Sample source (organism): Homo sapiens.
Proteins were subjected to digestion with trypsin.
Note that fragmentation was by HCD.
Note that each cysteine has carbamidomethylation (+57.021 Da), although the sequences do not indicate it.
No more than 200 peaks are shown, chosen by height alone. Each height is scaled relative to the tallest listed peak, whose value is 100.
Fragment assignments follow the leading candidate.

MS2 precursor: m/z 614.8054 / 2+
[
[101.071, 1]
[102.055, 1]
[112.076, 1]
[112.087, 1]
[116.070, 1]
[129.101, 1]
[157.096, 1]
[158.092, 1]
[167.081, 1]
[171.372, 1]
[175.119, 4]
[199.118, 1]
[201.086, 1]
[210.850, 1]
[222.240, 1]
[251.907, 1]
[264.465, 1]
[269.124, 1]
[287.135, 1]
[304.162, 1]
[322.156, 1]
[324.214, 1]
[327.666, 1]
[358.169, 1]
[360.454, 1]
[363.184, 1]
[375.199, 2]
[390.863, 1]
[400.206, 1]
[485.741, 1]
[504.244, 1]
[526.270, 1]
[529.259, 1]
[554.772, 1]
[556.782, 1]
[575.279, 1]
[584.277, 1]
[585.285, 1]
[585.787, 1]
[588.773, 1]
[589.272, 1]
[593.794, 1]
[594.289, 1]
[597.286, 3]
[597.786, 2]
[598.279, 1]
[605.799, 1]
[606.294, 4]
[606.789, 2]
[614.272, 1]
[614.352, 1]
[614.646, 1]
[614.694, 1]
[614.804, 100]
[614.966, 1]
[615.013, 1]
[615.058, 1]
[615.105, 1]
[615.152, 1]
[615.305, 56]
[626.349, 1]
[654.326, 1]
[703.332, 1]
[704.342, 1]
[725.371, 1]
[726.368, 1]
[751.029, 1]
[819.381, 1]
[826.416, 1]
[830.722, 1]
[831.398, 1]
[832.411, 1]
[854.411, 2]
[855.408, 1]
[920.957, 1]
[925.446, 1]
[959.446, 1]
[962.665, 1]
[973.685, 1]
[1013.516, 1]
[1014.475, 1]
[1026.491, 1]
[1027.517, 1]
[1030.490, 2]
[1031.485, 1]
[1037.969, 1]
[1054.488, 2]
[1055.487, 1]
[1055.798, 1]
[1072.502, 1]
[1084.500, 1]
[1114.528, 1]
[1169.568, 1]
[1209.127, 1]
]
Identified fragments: 175.119 = y1; 304.162 = y2; 375.199 = y3; 504.244 = y4; 575.279 = y5; 703.332 = y6; 831.398 = y7; 959.446 = y8; 1030.490 = y9; 199.118 = b1; 526.270 = b4; 654.326 = b5; 327.666 = b5 2+; 725.371 = b6; 363.184 = b6 2+; 854.411 = b7; 925.446 = b8; 1054.488 = b9; 158.092 = y1-NH3; 287.135 = y2-NH3; 358.169 = y3-NH3; 826.416 = a7; 1026.491 = a9; 605.799 = p-H2O 2+; 606.294 = p-NH3 2+; 614.804 = p 2+; 201.086 = int AE; 101.071 = imm Q; 102.055 = imm E; 112.087 = imm R-NH3; 704.342 = y6 iso1; 726.368 = b6 iso1; 855.408 = b7 iso1; 1031.485 = y9 iso1; 1055.487 = b9 iso1
Call: [+42.0106]-RAQQQAEAER, confident
Mods: acetylation on the N-terminus
Calculated mass: 1227.5956 Da
Intensity explained: 61%
Bond coverage: 9 of 9
Source protein: Plectin (PLEC, Q15149)
Protein positions: 1750-1759
Organism: Homo sapiens
Measured neutral mass: 1227.596 Da
Order not fixed by the main ion series: none